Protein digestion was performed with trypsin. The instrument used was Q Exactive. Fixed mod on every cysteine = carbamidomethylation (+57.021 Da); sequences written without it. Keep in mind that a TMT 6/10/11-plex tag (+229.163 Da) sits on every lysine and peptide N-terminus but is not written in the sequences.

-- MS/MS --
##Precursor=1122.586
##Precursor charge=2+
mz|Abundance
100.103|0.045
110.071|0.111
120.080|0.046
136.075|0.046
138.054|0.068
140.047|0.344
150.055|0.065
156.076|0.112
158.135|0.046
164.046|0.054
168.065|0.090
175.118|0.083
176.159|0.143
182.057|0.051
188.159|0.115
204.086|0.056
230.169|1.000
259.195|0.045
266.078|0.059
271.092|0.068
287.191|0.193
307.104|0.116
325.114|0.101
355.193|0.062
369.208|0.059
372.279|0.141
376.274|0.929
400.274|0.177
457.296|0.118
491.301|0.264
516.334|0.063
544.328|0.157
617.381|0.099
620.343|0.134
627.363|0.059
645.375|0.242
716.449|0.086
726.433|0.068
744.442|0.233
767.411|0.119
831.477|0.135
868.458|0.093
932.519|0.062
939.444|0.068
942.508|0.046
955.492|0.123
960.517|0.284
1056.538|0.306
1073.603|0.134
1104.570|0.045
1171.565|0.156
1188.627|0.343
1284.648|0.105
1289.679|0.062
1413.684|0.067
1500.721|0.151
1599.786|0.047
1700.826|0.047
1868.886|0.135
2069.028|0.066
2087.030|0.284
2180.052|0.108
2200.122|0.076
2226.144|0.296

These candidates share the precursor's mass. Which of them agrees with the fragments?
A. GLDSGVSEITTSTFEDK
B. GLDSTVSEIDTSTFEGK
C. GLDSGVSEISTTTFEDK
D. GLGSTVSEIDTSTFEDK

Candidate D.

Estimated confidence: 99%
What each peak is: 120.080 = imm(F) | 230.169 = intact tag | 259.195 = a1 | 287.191 = b1 | 372.279 = a2 | 376.274 = y1 | 400.274 = b2 | 457.296 = b3 | 491.301 = y2 | 516.334 = a4 | 544.328 = b4 | 617.381 = a5 | 620.343 = y3 | 627.363 = b5-H2O | 645.375 = b5 | 716.449 = a6 | 726.433 = b6-H2O | 744.442 = b6 | 767.411 = y4 | 831.477 = b7 | 868.458 = y5 | 932.519 = a8 | 942.508 = b8-H2O | 955.492 = y6 | 960.517 = b8 | 1056.538 = y7 | 1073.603 = b9 | 1171.565 = y8 | 1188.627 = b10 | 1284.648 = y9 | 1289.679 = b11 | 1413.684 = y10 | 1500.721 = y11 | 1599.786 = y12 | 1700.826 = y13 | 1868.886 = b16